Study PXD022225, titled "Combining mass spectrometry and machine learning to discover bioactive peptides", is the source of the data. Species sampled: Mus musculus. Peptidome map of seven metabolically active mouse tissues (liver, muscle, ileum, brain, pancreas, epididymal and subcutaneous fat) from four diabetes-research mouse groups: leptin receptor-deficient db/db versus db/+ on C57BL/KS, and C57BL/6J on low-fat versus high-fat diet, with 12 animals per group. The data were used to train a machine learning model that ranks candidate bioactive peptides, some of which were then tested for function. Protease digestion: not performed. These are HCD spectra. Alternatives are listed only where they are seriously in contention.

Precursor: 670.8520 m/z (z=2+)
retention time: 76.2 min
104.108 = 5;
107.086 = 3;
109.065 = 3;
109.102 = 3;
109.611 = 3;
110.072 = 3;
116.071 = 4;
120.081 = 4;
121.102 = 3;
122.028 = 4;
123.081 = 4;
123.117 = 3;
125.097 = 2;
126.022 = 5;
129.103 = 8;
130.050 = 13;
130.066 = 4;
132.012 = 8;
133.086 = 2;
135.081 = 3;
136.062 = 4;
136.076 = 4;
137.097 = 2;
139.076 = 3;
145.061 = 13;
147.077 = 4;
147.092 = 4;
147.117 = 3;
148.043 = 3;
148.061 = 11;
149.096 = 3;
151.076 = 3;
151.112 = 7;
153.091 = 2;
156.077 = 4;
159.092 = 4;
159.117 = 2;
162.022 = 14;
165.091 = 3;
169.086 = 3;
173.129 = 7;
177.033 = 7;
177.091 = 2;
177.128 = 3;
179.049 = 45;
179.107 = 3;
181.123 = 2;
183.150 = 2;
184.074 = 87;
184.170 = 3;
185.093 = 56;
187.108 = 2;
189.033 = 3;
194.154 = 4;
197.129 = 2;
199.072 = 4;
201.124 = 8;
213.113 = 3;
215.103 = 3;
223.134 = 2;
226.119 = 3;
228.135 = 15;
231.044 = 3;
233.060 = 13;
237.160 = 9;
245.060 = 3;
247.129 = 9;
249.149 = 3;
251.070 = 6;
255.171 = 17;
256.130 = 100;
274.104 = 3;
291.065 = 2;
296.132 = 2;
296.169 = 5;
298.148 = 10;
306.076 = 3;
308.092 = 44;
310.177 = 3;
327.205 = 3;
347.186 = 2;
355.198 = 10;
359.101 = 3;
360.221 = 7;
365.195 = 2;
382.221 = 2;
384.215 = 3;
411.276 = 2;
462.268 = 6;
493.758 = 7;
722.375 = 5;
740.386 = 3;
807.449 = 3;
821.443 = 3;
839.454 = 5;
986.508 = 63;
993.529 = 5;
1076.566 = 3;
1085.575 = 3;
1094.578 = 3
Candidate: (+42.01)-AAAVPQRAWTVE
Conf.: 99%
Calculated mass: 1339.6884 Da
Precursor error: +0.7 ppm
Bonds covered: 7 of 11
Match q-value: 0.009
Protein's organism: Mus musculus
Precursor neutral mass: 1339.689 Da
Stretches of unproven order: A1-A2, P5-A8
Peak identities: 148.06 [y1]; 247.13 [y2]; 986.51 [y8]; 493.76 [y8(2+)]; 1085.58 [y9]; 185.09 [b2]; 256.13 [b3]; 355.20 [b4]; 807.45 [b8]; 993.53 [b9]; 1094.58 [b10]; 130.05 [y1-18]; 1076.57 [b10-18]; 228.14 [a3]; 327.21 [a4]; 382.22 [int(PQR)]; 740.39 [int(PQRAWT)]; 159.09 [immonium W]